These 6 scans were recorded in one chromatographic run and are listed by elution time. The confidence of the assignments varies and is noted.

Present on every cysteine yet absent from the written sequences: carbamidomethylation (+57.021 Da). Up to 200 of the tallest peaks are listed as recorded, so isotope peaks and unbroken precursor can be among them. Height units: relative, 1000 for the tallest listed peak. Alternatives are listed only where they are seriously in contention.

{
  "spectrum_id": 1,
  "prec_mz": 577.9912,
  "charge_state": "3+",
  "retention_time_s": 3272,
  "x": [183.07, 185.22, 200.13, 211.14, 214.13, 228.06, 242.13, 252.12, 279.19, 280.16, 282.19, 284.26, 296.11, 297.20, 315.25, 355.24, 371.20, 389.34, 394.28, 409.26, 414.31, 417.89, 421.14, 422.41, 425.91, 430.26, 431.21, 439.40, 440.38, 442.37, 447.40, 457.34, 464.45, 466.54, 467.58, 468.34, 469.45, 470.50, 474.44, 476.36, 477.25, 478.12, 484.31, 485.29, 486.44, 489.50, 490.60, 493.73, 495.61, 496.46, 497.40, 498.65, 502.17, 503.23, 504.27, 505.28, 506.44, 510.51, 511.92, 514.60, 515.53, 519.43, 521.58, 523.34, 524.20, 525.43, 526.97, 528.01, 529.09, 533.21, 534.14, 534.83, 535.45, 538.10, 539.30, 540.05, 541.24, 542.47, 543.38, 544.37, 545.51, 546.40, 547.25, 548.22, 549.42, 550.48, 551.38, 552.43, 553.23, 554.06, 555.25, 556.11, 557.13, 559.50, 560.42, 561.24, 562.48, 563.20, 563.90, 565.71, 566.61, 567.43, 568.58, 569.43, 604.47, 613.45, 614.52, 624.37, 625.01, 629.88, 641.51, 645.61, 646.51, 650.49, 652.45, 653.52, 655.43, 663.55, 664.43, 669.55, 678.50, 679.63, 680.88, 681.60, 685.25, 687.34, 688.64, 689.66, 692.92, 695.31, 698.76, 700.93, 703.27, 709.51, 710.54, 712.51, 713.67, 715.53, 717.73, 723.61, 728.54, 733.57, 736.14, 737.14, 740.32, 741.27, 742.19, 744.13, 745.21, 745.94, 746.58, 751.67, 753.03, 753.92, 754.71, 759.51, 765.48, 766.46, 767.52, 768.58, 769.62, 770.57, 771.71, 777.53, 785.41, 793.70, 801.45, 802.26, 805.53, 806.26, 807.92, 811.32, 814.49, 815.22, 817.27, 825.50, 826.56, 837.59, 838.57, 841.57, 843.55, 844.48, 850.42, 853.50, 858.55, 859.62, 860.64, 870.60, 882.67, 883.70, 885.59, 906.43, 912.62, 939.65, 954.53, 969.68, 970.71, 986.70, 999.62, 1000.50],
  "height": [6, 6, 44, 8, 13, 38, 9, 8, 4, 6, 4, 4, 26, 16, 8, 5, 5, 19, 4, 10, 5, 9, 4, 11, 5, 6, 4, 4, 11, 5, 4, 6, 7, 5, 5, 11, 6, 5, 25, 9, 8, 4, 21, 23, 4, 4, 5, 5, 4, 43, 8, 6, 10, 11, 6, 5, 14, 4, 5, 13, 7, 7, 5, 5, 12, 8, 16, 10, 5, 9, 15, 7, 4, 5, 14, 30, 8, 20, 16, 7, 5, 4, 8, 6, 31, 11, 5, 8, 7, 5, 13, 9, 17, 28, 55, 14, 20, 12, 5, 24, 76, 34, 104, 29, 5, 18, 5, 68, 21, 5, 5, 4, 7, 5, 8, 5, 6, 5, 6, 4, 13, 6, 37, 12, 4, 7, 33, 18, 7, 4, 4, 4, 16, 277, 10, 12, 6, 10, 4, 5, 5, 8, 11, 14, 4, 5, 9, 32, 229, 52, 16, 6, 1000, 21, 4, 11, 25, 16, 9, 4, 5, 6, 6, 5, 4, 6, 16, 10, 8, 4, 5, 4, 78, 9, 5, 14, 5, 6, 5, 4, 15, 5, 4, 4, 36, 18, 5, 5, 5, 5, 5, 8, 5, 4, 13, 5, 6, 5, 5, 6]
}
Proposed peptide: NLSGINGEIRPGIVHR
Match confidence: 0.90
Share of listed intensity explained: 39%
Interpreted peaks: y8^2 474.44, y11^2 624.37, y12^2 680.88, y13^2 709.51, y14^2 753.03, b2 228.06, b5 485.29, a2 200.13, b5 13C 486.44

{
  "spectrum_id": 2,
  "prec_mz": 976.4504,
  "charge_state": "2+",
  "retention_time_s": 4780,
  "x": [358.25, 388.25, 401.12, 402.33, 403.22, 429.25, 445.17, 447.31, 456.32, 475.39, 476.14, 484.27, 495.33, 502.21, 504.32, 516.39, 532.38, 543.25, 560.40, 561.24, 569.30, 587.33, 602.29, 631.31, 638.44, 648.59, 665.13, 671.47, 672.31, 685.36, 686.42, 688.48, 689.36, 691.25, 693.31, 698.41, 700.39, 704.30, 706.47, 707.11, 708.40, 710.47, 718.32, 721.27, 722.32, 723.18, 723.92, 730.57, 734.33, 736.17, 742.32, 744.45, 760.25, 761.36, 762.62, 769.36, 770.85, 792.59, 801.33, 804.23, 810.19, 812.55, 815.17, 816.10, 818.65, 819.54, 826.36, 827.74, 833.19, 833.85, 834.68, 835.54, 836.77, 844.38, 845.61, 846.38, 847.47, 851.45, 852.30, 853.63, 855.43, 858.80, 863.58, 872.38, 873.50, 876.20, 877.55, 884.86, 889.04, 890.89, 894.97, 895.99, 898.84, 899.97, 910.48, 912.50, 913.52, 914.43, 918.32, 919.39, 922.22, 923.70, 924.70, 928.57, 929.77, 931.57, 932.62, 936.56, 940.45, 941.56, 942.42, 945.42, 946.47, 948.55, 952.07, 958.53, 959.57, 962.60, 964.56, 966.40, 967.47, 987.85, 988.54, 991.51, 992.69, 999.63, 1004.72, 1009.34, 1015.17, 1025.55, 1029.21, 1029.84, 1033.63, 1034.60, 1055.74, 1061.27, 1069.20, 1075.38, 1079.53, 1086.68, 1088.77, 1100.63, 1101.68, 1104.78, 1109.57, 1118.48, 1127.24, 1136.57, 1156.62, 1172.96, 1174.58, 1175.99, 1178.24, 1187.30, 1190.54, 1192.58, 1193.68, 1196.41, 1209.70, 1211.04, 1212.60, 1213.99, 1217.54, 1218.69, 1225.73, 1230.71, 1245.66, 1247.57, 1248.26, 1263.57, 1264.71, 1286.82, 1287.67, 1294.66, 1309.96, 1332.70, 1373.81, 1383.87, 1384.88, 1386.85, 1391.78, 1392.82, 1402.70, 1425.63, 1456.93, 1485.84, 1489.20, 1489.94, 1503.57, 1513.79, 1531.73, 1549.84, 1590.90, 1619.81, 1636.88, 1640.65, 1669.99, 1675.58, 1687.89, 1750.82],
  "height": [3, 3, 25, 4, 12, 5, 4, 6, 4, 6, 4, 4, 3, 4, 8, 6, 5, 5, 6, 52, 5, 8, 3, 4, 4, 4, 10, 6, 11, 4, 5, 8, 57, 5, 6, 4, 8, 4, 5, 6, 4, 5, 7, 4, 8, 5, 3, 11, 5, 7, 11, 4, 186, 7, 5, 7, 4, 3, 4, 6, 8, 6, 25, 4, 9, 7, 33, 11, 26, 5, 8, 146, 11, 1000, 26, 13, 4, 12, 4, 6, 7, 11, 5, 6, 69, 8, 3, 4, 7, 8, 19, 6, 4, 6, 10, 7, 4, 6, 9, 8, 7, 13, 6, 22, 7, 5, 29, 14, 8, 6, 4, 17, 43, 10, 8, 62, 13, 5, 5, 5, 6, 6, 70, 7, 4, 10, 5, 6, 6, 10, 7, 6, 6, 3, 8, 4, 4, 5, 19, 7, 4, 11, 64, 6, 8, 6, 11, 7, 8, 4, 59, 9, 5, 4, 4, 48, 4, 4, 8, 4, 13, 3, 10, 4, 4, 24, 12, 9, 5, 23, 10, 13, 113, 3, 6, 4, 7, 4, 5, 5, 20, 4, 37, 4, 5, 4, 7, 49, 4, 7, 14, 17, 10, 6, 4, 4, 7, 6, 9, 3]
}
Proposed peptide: YTPTSDGELDIAQGTSMR(+10)
Match confidence: 0.99
Share of listed intensity explained: 58%; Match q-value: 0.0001
Interpreted peaks: y5 561.24, y6 689.36, y7 760.25, y8 873.50, y9 988.54, y10 1101.68, y11 1230.71, y12 1287.67, y13 1402.70, y16^2 844.38, b11 1192.58, b12 1263.57, y16-H2O^2 835.54, b9-H2O 946.47, b11-H2O 1174.58, y7 13C 761.36, b11 13C 1193.68, b12 13C 1264.71

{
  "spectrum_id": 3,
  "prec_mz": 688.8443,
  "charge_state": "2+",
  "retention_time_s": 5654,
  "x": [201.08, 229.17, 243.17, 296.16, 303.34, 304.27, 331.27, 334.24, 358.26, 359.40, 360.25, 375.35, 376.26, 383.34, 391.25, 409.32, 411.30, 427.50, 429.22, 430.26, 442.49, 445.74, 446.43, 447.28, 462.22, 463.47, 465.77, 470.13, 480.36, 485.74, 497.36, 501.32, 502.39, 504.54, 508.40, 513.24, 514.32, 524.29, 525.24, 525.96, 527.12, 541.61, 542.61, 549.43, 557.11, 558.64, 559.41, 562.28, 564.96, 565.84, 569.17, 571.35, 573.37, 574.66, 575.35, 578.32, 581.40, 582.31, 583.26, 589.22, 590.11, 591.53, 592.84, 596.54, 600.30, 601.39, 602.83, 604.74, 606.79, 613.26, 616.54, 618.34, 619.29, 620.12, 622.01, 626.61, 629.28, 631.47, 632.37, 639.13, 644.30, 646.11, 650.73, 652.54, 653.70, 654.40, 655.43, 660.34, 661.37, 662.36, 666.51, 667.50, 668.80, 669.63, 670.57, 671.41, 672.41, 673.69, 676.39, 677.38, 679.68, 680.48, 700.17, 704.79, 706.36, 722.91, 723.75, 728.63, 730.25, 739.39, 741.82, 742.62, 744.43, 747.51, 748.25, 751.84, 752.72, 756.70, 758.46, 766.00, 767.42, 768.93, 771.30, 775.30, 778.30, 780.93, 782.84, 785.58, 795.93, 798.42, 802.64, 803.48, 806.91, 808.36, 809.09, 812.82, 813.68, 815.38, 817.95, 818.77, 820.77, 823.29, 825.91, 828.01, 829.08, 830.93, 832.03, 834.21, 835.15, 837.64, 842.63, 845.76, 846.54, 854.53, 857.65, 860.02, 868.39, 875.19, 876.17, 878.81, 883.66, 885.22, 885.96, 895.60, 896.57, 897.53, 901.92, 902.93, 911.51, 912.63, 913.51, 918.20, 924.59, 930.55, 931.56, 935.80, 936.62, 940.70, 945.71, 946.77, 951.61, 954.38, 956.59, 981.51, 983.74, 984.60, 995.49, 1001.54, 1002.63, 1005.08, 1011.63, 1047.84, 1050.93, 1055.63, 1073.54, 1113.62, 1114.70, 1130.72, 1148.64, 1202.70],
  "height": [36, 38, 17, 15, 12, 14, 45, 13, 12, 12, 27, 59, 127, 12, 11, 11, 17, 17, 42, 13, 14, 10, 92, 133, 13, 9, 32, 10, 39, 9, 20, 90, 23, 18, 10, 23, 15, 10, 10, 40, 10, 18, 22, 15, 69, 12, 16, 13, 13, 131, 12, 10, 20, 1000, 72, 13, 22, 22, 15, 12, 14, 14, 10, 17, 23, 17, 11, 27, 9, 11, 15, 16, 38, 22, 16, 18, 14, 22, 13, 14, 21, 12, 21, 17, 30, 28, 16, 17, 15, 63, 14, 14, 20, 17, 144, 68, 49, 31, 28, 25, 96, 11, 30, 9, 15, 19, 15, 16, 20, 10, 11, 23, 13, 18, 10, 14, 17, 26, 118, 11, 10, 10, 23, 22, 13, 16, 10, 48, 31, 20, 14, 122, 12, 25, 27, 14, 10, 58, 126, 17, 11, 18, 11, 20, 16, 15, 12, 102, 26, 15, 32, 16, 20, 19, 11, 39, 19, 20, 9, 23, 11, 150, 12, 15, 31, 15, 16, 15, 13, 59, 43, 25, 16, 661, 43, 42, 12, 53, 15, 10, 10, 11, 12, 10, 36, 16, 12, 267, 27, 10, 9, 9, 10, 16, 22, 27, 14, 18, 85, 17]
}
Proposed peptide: DIFAN(deam)GAIQAAER
Match confidence: 0.99
Share of listed intensity explained: 45%; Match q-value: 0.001
Interpreted peaks: y3 375.35, y4 446.43, y7 758.46, y9 930.55, y9^2 465.77, y10 1001.54, y10^2 501.32, y11 1148.64, y11^2 574.66, b2 229.17, b3 376.26, b4 447.28, b6 619.29, b8 803.48, b9 931.56, b11 1073.54, y11-H2O^2 565.84, a7 662.36, precursor-H2O^2 679.68

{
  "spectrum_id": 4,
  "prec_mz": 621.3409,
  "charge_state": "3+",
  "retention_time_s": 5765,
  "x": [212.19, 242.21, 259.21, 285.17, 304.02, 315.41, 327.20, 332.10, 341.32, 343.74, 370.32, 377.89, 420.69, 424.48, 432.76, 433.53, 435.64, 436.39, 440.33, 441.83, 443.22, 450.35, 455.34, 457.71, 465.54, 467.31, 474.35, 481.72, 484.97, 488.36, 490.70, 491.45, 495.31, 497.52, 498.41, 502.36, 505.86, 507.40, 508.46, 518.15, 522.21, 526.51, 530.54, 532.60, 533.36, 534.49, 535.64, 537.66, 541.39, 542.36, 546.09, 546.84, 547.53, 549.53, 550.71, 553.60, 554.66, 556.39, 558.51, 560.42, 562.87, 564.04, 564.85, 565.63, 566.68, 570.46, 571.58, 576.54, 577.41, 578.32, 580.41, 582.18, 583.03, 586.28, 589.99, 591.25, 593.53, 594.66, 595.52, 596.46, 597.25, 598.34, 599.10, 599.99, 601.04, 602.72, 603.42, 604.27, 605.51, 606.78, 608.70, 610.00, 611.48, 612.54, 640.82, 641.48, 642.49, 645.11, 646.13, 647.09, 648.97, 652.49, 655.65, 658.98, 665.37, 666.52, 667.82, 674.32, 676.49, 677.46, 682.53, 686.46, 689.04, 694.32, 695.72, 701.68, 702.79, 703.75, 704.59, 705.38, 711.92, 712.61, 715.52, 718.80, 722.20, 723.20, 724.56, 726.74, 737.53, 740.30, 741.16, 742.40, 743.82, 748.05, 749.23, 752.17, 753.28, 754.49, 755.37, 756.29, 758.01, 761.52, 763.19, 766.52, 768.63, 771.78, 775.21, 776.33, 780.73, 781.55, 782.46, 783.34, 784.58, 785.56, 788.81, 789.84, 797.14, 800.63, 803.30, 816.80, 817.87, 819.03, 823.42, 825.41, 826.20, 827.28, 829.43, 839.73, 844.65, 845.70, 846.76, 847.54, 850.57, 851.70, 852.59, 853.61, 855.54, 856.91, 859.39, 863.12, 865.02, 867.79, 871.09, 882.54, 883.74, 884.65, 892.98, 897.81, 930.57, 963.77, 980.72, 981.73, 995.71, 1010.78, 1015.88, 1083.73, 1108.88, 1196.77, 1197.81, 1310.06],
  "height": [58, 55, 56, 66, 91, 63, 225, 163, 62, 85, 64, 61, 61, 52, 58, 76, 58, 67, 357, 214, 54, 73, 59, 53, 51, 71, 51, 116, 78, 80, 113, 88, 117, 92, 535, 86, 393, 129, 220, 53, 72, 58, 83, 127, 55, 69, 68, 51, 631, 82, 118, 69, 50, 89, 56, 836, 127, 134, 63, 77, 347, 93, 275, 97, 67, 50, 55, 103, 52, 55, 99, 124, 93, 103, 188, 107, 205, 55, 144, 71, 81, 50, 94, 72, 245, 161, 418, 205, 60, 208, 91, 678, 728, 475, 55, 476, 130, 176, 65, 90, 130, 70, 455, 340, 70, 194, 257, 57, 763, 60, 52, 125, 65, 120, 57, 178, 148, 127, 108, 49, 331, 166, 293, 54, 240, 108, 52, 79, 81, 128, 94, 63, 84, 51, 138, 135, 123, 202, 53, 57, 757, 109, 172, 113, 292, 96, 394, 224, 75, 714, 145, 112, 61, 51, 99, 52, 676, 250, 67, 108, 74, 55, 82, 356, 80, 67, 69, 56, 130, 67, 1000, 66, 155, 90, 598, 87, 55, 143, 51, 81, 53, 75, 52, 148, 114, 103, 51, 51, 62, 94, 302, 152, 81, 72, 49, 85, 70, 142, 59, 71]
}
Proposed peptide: VLQNGELQQADILIDGK(+8)
Match confidence: 0.99
Share of listed intensity explained: 29%; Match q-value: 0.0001
Interpreted peaks: y2 212.19, y3 327.20, y4 440.33, y5 553.60, y6 666.52, y7 781.55, y8 852.59, y9 980.72, y11^2 611.48, y14^2 761.52, y15^2 825.41, b3 341.32, b4 455.34, b6 641.48, b7 754.49, b8 882.54, b8^2 441.83, b9^2 505.86, b10^2 541.39, b11 1196.77, b11^2 599.10, b12^2 655.65, b13^2 711.92, b14^2 768.63, b7-NH3 737.53, y5 13C 554.66, b6 13C 642.49, b7 13C 755.37, y7 13C 782.46, y8 13C 853.61, y9 13C 981.73, b11 13C 1197.81

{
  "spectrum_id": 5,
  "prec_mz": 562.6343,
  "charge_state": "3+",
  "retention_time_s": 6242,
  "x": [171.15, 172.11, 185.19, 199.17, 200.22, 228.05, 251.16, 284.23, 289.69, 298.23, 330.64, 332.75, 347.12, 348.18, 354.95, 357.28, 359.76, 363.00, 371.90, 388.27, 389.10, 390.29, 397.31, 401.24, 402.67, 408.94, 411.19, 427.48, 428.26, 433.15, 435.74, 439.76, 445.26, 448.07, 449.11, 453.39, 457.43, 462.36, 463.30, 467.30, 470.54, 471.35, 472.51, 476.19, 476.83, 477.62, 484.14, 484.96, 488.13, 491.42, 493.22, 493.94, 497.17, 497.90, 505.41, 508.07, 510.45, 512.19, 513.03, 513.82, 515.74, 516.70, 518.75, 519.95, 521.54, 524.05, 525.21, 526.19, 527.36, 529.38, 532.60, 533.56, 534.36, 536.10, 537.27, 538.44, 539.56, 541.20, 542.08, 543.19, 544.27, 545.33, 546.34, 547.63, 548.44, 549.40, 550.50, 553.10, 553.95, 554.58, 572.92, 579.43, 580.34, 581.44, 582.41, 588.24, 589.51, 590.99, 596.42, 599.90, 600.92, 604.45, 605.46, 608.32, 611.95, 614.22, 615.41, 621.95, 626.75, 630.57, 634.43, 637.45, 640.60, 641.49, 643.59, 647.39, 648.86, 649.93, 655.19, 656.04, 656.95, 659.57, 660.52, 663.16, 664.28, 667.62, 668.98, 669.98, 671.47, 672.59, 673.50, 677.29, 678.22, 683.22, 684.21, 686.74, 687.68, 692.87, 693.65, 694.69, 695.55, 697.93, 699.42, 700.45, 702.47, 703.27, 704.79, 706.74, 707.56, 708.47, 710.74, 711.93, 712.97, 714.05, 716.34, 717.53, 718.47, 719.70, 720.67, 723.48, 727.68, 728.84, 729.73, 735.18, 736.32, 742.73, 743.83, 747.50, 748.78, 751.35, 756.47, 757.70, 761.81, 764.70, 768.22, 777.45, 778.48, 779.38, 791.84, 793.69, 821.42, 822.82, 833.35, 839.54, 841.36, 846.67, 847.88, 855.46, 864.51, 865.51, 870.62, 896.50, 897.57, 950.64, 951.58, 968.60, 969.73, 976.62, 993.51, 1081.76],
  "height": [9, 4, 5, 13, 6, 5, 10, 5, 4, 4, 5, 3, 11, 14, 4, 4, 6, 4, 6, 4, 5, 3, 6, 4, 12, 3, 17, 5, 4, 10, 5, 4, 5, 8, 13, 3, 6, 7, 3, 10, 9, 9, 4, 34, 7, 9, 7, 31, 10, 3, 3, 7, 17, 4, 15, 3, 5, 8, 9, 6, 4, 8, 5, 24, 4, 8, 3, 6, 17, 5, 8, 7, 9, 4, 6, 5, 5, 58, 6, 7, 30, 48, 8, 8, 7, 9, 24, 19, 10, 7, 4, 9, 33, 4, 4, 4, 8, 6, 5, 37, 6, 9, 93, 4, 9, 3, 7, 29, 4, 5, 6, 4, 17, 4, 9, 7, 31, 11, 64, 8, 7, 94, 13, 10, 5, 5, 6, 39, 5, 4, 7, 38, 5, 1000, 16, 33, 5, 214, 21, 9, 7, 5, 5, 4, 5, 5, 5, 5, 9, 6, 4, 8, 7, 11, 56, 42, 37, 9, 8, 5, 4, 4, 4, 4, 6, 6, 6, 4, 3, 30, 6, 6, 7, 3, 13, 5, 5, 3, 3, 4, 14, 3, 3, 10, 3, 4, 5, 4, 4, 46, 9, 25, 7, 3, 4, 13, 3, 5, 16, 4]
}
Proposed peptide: R(+10)DGQILQFIEQYR(+10)
Match confidence: 0.99
Share of listed intensity explained: 7%; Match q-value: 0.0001
Interpreted peaks: y4 605.46, y6 865.51, b5 580.34, b8^2 484.96, b11^2 669.98, b5 13C 581.44

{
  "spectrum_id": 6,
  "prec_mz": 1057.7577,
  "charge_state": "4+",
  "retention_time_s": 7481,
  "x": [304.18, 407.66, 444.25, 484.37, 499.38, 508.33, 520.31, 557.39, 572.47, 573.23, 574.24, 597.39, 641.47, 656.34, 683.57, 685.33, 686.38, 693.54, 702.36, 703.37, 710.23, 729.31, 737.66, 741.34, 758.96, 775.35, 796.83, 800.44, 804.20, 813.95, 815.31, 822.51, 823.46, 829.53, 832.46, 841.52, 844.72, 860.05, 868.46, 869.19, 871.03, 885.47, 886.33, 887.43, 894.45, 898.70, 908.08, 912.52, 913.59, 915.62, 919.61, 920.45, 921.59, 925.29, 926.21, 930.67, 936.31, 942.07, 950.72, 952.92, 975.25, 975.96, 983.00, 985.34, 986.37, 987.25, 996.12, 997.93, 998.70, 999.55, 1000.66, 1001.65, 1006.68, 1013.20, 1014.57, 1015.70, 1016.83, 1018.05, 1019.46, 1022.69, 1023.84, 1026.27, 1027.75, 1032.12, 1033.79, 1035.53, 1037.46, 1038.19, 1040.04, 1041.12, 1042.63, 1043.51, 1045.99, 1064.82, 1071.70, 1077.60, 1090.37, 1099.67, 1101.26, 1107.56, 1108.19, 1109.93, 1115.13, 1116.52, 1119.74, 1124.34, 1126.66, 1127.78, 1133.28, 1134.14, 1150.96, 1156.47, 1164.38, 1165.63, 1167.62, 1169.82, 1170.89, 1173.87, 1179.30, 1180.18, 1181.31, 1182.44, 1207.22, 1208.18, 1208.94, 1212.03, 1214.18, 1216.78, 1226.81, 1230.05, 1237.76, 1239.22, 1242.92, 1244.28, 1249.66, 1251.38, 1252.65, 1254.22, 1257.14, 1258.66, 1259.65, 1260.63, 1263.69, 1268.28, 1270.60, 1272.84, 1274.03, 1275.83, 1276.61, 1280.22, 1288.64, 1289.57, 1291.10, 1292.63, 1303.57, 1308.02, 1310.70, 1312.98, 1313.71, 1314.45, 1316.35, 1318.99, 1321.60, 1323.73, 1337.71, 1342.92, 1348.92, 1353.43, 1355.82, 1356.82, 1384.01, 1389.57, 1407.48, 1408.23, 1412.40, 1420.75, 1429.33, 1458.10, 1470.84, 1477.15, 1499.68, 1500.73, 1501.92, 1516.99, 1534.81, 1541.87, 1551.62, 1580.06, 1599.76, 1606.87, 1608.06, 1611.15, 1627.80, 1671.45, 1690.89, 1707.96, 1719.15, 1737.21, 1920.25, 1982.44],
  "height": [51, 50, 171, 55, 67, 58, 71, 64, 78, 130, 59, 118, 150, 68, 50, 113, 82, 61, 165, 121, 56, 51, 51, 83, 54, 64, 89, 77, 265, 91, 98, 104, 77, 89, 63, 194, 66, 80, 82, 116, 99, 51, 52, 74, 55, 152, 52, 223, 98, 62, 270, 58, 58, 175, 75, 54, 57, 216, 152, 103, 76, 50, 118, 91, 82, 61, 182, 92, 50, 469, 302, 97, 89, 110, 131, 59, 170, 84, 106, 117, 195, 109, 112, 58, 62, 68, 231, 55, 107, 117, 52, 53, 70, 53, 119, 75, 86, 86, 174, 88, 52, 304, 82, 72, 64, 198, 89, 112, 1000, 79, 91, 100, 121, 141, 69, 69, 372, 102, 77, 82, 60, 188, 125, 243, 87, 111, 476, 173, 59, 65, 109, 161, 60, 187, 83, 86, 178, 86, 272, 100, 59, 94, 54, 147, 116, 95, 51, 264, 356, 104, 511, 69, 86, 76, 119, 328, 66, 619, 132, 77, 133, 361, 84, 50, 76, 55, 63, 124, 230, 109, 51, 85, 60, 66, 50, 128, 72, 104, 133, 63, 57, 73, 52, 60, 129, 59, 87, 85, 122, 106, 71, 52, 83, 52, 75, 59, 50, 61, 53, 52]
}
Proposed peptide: QM(ox)QGEEIAEEDLQK(+8)AQEQAQAIEK(+8)DENISALMNAEQK(+8)
Match confidence: 0.30
Interpreted peaks: y5 597.39, y7 841.52, y8 912.52, y9 999.55, y11 1226.81, y12 1355.82, y13 1470.84, y14 1606.87, y14^2 804.20, y15^2 868.46, y16^2 925.29, y20^2 1124.34, y22^2 1252.65, y30^3 1133.28, y31^3 1170.89, b7 832.46, b11 1276.61, b12 1389.57, y12-H2O 1337.71, b4-NH3 444.25, b5-NH3 573.23, b6-NH3 702.36, b8-H2O 885.47, b13-H2O 1499.68, b13-NH3 1500.73, b5-NH3 13C 574.24, y8 13C 913.59, y9 13C 1000.66, y12 13C 1356.82, y14 13C 1608.06

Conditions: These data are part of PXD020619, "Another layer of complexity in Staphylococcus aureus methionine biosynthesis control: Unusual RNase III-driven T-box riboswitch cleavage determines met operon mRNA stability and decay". Taxonomy: Staphylococcus aureus subsp. aureus str. Newman. Digestion was done with trypsin. Fragmented by CID. Fragment tolerance: 0.5 m/z.